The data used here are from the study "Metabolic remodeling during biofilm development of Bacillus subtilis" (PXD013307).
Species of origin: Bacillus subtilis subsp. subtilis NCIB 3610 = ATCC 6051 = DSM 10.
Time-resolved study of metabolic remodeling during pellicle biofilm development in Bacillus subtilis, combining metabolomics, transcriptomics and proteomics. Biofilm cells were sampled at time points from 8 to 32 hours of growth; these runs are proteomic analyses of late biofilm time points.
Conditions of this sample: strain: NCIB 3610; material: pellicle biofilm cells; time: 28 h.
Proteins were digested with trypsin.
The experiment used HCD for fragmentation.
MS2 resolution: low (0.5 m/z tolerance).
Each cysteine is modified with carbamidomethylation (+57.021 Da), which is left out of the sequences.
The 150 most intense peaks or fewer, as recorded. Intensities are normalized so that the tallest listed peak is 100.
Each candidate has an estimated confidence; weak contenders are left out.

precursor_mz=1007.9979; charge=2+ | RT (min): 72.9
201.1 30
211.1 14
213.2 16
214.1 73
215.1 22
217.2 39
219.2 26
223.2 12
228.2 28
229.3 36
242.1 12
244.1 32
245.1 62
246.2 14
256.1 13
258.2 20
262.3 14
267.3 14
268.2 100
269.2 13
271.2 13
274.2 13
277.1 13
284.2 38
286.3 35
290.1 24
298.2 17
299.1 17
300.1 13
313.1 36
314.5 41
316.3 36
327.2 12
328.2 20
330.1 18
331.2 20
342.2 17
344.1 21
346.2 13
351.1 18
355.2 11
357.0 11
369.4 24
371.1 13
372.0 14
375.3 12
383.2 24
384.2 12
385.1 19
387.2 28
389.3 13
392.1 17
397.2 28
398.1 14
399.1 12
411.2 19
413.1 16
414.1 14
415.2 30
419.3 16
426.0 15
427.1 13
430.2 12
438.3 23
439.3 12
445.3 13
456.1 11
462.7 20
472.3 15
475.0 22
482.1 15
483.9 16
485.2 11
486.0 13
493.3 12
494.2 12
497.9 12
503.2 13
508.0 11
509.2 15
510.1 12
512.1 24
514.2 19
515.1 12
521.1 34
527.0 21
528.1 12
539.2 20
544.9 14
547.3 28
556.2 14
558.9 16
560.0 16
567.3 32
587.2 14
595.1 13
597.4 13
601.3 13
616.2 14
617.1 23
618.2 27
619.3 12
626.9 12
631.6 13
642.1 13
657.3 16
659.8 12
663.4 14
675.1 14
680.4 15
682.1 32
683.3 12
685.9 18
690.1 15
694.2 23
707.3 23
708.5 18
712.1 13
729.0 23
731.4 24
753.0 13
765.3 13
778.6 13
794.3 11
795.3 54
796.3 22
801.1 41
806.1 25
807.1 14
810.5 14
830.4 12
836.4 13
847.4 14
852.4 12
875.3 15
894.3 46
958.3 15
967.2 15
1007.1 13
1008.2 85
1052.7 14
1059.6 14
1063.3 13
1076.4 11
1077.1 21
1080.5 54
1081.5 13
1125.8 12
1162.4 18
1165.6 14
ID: VSVEPFFEWVIDESGFK
Est. probability: 99%
Lower-ranked matches: n/a
Elemental formula: C97H135N19O28 | Calculated monoisotopic mass: 2013.9724 Da | Precursor error: +4.4 ppm | Matched intensity: 20% | Bond coverage: 9 of 16 | Source protein: Mannitol-1-phosphate 5-dehydrogenase (mtlD, P42957) | Residues whose order the peaks leave open: V1-V3, P5-E8, G15-K17
Peaks accounted for: b3-H2O+ 268.2; y9+ 1080.5; y7+ 795.3; y8+ 894.3; y13++ 801.1; b3+ 286.3; y6+ 682.1; y5+ 567.3; b4+ 415.2; b4-H2O+ 397.2; a4+ 387.2; y4+ 438.3; y7+ 13C 796.3; a3+ 258.2; y3+ 351.1; y9+ 13C 1081.5; y2-NH3+ 277.1; y6+ 13C 683.3